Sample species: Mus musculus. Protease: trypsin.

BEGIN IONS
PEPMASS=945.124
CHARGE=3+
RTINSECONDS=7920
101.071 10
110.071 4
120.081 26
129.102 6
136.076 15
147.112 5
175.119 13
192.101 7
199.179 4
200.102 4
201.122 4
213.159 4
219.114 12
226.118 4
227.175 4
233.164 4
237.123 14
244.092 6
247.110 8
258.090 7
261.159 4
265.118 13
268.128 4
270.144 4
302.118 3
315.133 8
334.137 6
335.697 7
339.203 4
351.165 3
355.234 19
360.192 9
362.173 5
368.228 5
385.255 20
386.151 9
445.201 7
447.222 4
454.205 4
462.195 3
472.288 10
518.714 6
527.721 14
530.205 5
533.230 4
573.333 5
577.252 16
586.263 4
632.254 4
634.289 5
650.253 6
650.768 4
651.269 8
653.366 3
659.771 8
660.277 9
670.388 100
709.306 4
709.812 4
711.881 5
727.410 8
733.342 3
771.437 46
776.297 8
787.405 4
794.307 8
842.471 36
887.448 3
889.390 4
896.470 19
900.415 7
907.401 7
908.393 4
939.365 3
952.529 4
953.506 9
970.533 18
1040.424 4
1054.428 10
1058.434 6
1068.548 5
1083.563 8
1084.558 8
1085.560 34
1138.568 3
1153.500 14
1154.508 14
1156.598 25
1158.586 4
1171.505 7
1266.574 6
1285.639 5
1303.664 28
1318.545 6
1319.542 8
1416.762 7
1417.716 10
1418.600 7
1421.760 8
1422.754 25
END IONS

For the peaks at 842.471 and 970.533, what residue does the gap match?
A difference of 128.062 is observed; it matches glutamine (Q), residue mass 128.059.

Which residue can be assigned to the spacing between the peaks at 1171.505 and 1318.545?
The spacing of 147.040 matches methionine (M) with oxidation, whose residue mass is 147.035.

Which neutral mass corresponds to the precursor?
2832.350 Da, where the mass equals 3 times (m/z − 1.00728).

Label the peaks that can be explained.
101.071 (imm Q) | 120.081 (imm F) | 136.076 (imm Y) | 175.119 (y(1)) | 200.102 (int QA) | 213.159 (int VL) | 219.114 (int FA) | 233.164 (int LF-CO) | 237.123 (a(2)) | 244.092 (int DQ) | 247.110 (b(2)-H2O) | 258.090 (int PC[Carbamidomethyl]) | 261.159 (int LF) | 265.118 (b(2)) | 270.144 (int ATP) | 334.137 (int FAD) | 335.697 (y(6)^2) | 360.192 (int IM[Oxidation]V) | 362.173 (b(3)) | 368.228 (y(3)-NH3) | 385.255 (y(3)) | 386.151 (int PC[Carbamidomethyl]GA) | 447.222 (int LFAD) | 462.195 (int FADQ) | 472.288 (y(4)) | 530.205 (int PC[Carbamidomethyl]GAGS) | 573.333 (y(5)) | 632.254 (b(6)-H2O) | 650.253 (b(6)) | 653.366 (y(6)-NH3) | 670.388 (y(6)) | 771.437 (y(7)) | 776.297 (b(8)-H2O) | 794.307 (b(8)) | 842.471 (y(8)) | 939.365 (b(9)-H2O) | 952.529 (y(9)-H2O) | 953.506 (y(9)-NH3) | 970.533 (y(9)) | 1040.424 (b(10)-H2O) | 1058.434 (b(10)) | 1085.560 (y(10)) | 1153.500 (b(11)-H2O) | 1154.508 (b(11)-H2O+i) | 1156.598 (y(11)) | 1171.505 (b(11)) | 1285.639 (y(12)-H2O) | 1303.664 (y(12)) | 1318.545 (b(12)) | 1319.542 (b(12)+i) | 1416.762 (y(13))

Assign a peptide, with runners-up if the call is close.
YTPC[Carbamidomethyl]GAGSYTIM[Oxidation]VLFADQATPTSPIR
Conf.: very high

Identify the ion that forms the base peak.
What appears at m/z 670.388 is y(6), namely the last 6 residues (PTSPIR), charge 1+.

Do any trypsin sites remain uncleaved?
Missed cleavages: none.

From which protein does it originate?
Filamin-A (Flna, Q8BTM8), residues 838 to 863.